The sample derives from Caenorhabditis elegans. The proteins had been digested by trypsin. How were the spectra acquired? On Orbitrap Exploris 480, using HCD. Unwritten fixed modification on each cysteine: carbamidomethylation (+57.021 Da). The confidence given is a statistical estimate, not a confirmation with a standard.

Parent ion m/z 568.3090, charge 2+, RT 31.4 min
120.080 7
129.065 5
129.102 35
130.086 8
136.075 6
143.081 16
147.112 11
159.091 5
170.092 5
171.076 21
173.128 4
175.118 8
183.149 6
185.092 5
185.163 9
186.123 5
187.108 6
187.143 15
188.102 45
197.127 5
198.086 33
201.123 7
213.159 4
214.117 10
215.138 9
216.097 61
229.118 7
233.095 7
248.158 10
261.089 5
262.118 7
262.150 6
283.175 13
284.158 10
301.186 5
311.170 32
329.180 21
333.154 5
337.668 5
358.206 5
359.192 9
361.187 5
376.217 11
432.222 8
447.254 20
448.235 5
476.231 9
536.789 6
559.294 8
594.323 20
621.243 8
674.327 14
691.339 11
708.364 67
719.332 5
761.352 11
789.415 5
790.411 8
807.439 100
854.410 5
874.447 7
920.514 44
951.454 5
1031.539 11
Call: NTIVNFAQTK
Probability correct: 99%
Formula: C50H82N14O16
Calculated mass: 1134.6033 Da
Precursor error: +0.1 ppm
Share of listed intensity explained: 62%
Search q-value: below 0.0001
Source protein: Probable replication factor C subunit 5 (F44B9.8, P34429)
Protein positions: 112-121
Neutral mass: 1134.603 Da
Assignments: 120.08 -> imm. F, 129.10 -> y(1)-H2O, 130.09 -> y(1)-NH3, 147.11 -> y(1), 185.16 -> internal-IV-CO, 186.12 -> internal-VN-CO, 187.14 -> internal-TI-CO, 188.10 -> a(2), 197.13 -> internal-TI-H2O, 198.09 -> b(2)-H2O, 213.16 -> internal-IV, 214.12 -> internal-VN, 215.14 -> internal-TI, 216.10 -> b(2), 248.16 -> y(2), 262.12 -> internal-NF, 301.19 -> a(3), 311.17 -> b(3)-H2O, 329.18 -> b(3), 333.15 -> internal-NFA, 358.21 -> y(3)-H2O, 359.19 -> y(3)-NH3, 361.19 -> internal-VNF, 376.22 -> y(3), 432.22 -> internal-VNFA, 447.25 -> y(4), 594.32 -> y(5), 691.34 -> y(6)-NH3, 708.36 -> y(6), 789.42 -> y(7)-H2O, 790.41 -> y(7)-NH3, 920.51 -> y(8)